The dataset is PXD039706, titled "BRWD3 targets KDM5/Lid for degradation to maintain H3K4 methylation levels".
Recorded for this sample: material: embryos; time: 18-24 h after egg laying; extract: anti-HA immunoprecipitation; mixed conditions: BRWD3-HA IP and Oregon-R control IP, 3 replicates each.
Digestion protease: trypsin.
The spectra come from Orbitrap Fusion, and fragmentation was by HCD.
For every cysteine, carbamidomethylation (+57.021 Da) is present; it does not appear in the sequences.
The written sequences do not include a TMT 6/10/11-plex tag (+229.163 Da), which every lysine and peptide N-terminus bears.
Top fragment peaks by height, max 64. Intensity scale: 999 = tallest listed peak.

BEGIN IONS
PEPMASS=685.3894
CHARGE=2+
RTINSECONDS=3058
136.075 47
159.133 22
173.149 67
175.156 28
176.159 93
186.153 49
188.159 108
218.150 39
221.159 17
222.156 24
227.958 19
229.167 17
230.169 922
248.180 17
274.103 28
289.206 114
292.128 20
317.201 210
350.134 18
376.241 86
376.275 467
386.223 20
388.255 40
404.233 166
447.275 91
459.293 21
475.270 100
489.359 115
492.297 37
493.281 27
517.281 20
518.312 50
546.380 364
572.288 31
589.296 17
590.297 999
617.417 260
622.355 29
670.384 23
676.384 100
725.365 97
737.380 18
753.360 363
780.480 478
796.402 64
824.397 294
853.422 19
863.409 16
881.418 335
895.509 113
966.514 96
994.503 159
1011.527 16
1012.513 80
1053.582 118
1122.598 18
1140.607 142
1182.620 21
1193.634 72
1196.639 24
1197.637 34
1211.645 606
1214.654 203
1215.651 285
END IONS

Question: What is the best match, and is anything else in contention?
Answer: SSADYAGLK (prob. 0.99)

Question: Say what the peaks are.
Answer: {"136.075": "imm(Y)", "230.169": "tag ion", "274.103": "SAD internal", "289.206": "a1", "292.128": "YAG internal", "317.201": "b1", "350.134": "ADY internal", "376.241": "a2", "376.275": "y1", "386.223": "b2-H2O", "404.233": "b2", "447.275": "a3", "475.270": "b3", "489.359": "y2", "546.380": "y3", "572.288": "b4-H2O", "590.297": "b4", "617.417": "y4", "676.384": "precursor-H2O 2+", "725.365": "a5", "753.360": "b5", "780.480": "y5", "796.402": "a6", "824.397": "b6", "853.422": "a7", "863.409": "b7-H2O", "881.418": "b7", "895.509": "y6", "994.503": "b8", "1053.582": "y8"}

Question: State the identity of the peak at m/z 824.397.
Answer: m/z 824.397, ion b6, the first 6 residues (SSADYA), charge 1+.